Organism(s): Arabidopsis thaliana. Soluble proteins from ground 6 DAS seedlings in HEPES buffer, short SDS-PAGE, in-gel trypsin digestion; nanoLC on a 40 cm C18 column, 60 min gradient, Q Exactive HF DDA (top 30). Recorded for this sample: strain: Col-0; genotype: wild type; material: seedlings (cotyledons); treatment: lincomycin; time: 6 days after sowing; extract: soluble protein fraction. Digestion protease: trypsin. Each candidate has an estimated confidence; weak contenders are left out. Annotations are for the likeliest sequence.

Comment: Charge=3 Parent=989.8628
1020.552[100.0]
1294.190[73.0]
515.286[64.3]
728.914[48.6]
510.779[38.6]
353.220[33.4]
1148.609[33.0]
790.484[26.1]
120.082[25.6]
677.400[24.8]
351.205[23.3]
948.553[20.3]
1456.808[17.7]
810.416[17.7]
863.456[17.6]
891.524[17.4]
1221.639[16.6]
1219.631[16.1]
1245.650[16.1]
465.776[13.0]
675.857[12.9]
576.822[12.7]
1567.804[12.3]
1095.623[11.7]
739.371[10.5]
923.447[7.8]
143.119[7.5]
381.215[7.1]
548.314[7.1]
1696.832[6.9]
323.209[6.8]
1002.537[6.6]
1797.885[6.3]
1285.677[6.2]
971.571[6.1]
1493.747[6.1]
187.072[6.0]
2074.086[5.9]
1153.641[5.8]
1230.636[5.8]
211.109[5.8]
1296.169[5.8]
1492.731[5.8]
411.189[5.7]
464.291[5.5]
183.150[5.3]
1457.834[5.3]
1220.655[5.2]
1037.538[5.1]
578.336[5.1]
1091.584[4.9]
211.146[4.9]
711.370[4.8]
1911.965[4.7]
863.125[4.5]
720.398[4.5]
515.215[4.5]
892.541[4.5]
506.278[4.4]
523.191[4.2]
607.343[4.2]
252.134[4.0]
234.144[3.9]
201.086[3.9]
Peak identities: 515.286 = y5 | 739.371 = y7 | 810.416 = y8 | 1020.552 = y10 | 510.779 = y10++ | 1091.584 = y11 | 1148.609 = y12 | 1219.631 = y13 | 1492.731 = y16 | 1696.832 = y18 | 1797.885 = y19 | 1245.650 = y26++ | 1294.190 = y27++ | 211.109 = b2 | 381.215 = b4 | 1002.537 = y10-H2O | 1285.677 = y27-NH3++ | 1153.641 = b12-NH3 | 1457.834 = b15-H2O | 353.220 = a4 | 183.150 = internal LP-CO | 201.086 = internal EA | 211.146 = internal LP | 252.134 = internal PPG | 351.205 = internal PPGV | 464.291 = internal PPGVL | 578.336 = internal PPGVLN | 120.082 = imm F | 1493.747 = y16 13C
Candidates: {"[-18.0106]-EVGLPPGVLNVLTGFGSEAGAPLASHPGVDK": "35%"}
Precursor neutral mass: 2966.567 Da